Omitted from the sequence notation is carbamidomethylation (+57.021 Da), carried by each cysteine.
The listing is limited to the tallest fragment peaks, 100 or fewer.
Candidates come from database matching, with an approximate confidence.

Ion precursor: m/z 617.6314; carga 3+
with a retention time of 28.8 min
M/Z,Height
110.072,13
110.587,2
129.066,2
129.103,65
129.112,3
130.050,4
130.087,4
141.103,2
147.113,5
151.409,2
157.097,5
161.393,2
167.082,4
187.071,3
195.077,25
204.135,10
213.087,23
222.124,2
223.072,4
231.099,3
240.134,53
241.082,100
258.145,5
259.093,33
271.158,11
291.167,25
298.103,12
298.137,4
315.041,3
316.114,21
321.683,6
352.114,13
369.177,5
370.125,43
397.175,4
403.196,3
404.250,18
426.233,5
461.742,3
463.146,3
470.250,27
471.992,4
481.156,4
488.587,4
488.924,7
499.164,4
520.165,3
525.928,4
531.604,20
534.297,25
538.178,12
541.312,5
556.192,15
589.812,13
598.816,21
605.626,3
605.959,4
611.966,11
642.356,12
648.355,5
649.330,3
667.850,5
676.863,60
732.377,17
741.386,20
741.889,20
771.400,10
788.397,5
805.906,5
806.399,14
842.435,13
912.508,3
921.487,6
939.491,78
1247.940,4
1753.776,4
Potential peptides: {"[-17.0265]-QEEEGVEKPAETHLSGK": 0.99}
Molecular formula: C78H123N21O31
Theoretical neutral mass: 1849.8694 Da
Backbone bonds with an ion: 15 of 16
Precursor neutral mass: 1849.872 Da
Order taken from the database: Q1-E2
Peak assignments:
- 147.113: y1+
- 204.135: y2+
- 291.167: y3+
- 404.250: y4+
- 541.312: y5+
- 271.158: y5++
- 642.356: y6+
- 321.683: y6++
- 771.400: y7+
- 842.435: y8+
- 939.491: y9+
- 470.250: y9++
- 534.297: y10++
- 598.816: y11++
- 648.355: y12++
- 676.863: y13++
- 741.386: y14++
- 805.906: y15++
- 241.082: b2+
- 370.125: b3+
- 499.164: b4+
- 556.192: b5+
- 129.103: y1-H2O+
- 130.087: y1-NH3+
- 921.487: y9-H2O+
- 461.742: y9-NH3++
- 589.812: y11-H2O++
- 667.850: y13-H2O++
- 732.377: y14-H2O++
- 223.072: b2-H2O+
- 352.114: b3-H2O+
- 481.156: b4-H2O+
- 538.178: b5-H2O+
- 213.087: a2+
- 157.097: int. GV
- 187.071: int. EG
- 231.099: int. ET
- 240.134: int. EK-H2O
- 258.145: int. EK
- 259.093: int. EE
- 298.103: int. EEG-H2O
- 316.114: int. EEG
- 426.233: int. EKPA
- 649.330: int. PAETHL
- 110.072: imm H
- 741.889: y14++ iso1

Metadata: Sample organism: Homo sapiens. The fragmentation method was HCD.